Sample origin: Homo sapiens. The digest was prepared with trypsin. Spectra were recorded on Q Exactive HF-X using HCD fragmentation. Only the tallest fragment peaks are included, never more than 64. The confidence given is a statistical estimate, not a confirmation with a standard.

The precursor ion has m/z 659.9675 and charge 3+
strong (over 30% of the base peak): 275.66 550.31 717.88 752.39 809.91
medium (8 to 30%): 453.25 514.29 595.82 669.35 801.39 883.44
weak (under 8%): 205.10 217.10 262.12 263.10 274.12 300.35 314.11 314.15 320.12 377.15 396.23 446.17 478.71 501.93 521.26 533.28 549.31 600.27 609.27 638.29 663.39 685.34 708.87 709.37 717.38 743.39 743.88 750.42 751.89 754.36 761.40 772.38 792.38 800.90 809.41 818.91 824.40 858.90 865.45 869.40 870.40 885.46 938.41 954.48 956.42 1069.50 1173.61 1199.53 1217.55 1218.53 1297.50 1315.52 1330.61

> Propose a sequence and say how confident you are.
* GGFDS[Phospho]PFYR[Label:13C(6)]DSLPGSQR[Label:13C(6)] | 99%

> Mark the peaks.
y3 (396.23); y4 (453.25); y5 (550.31); y5²⁺ (275.66); y6 (663.39); y7 (750.42); y8 (865.45); y9²⁺ (514.29); y10²⁺ (595.82); y11²⁺ (669.35); y12²⁺ (717.88); y13²⁺ (801.39); y14²⁺ (858.90); b3 (262.12); b4 (377.15); b11 (1315.52); y5-NH3 (533.28); y10-NH3 (1173.61); y12-H2O²⁺ (708.87); y12-NH3²⁺ (709.37); y13-H3PO4²⁺ (752.39); y13-H2O²⁺ (792.38); y14-H3PO4²⁺ (809.91); y15-H3PO4²⁺ (883.44); b5-H3PO4 (446.17); b11-H3PO4 (1217.55); b11-H2O (1297.50); b11-H3PO4²⁺ (609.27); b12-H3PO4 (1330.61); int. GF (205.10); int. FD (263.10); int. GFD (320.12); int. PFYR[Label:13C(6)]D (685.34); int. PFYR[Label:13C(6)]DS (772.38)

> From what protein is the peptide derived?
Hamartin (TSC1, Q92574), residues 501 to 517.

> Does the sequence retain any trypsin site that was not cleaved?
Zero missed sites.

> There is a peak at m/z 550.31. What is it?
The peak at m/z 550.31 is assigned to y5, which represents the last 5 residues (PGSQR), charge 1+.